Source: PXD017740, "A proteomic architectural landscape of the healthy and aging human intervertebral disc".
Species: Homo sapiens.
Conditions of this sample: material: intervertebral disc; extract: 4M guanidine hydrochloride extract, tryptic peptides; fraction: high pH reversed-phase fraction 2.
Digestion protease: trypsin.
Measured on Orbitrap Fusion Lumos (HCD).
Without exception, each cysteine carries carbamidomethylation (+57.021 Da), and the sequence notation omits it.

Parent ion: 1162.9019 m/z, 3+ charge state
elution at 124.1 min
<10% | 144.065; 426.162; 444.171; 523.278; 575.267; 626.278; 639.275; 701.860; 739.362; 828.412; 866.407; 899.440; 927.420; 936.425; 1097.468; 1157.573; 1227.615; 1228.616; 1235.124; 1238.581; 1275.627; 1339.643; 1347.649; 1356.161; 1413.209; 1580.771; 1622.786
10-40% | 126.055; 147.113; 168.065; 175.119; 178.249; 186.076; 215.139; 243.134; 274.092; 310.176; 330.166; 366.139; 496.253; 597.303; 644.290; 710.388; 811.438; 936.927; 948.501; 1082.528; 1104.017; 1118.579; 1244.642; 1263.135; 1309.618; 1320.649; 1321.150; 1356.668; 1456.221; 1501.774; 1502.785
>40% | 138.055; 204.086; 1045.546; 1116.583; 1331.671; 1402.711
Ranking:
* IESSSASLAN[Deamidated]GHTLDLNCLVASQAPHTITWYK at M+1 (0.85)
PTMs: deamidation on N10
Chemical formula: C152H237N41O51S
Calculated monoisotopic mass: 3484.6933 Da
Organism: Homo sapiens
Observed mass: 3485.684 Da (M+1 peak)
Residues the ladder does not order: I1-E2, S4-A6, S7-L8, G11-C18
Matched peaks: [(147.113, "y1+"), (215.139, "a2+"), (243.134, "b2+"), (310.176, "y2+"), (330.166, "b3+"), (496.253, "y3+"), (523.278, "y8++"), (575.267, "b6+"), (597.303, "y4+"), (644.290, "b7-H2O+"), (701.860, "y12++"), (710.388, "y5+"), (811.438, "y6+"), (828.412, "b9-H2O+"), (927.420, "b18-H2O++"), (936.425, "b18++"), (936.927, "b18++ 13C"), (948.501, "y7+"), (1045.546, "y8+"), (1116.583, "y9+"), (1157.573, "y20-NH3++"), (1227.615, "y10-NH3+"), (1228.616, "y10-NH3+ 13C"), (1244.642, "y10+"), (1263.135, "y22++"), (1320.649, "y23++"), (1321.150, "y23++ 13C"), (1331.671, "y11+"), (1347.649, "y24-NH3++"), (1356.161, "y24++"), (1356.668, "y24++ 13C"), (1402.711, "y12+"), (1456.221, "y26++"), (1501.774, "y13+"), (1502.785, "y13+ 13C")]